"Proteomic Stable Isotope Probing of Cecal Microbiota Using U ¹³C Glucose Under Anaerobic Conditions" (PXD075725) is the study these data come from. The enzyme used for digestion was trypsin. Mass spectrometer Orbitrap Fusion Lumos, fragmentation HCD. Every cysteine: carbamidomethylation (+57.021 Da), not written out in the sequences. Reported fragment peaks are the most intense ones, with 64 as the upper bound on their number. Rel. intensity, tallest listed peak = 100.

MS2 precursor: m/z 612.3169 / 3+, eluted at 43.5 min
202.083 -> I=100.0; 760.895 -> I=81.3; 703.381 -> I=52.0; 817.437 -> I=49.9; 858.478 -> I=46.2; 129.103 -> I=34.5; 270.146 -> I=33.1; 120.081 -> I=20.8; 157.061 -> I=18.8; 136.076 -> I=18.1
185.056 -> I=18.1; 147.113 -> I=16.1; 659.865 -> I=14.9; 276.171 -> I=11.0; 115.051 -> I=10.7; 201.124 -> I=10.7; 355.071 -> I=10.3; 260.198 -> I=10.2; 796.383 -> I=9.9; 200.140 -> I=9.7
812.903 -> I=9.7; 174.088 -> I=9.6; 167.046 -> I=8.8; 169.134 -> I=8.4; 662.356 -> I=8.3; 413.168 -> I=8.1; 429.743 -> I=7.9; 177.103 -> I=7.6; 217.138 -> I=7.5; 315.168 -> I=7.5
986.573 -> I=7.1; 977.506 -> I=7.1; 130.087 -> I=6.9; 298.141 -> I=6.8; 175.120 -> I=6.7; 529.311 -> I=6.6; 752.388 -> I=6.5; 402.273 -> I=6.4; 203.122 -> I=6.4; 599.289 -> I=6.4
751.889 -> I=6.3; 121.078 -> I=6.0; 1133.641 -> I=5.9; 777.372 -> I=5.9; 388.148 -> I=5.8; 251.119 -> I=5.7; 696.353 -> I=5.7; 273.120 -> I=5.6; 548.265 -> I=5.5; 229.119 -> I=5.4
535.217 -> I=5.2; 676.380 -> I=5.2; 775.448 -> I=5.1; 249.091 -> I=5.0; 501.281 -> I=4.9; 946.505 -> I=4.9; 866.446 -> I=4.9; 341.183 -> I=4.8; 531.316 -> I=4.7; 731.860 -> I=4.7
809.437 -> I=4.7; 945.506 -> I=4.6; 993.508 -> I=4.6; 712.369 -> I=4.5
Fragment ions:
120.081,immonium F
129.103,y1-H2O+
130.087,y1-NH3+
147.113,y1+
174.088,a2+
185.056,b2-NH3+
201.124,internal ID-CO
202.083,b2+
229.119,internal ID
260.198,y2+
273.120,internal SGQ
276.171,internal FK
298.141,b3-NH3+
315.168,b3+
388.148,internal DSGQ
402.273,y4+
413.168,b4-NH3+
429.743,y8++
501.281,internal QFKP
531.316,y5+
599.289,internal PVMEAA
659.865,y12++
662.356,y6+
703.381,y13++
751.889,y14-H2O++
752.388,y14-NH3++
760.895,y14++
817.437,y15++
858.478,y8+
986.573,y9+
1133.641,y10+
Top hit: SNIDSGQFKPVMEAAIK (0.99)
PTMs: none | Precursor error: -0.3 ppm | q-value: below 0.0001 | Observed mass: 1833.929 Da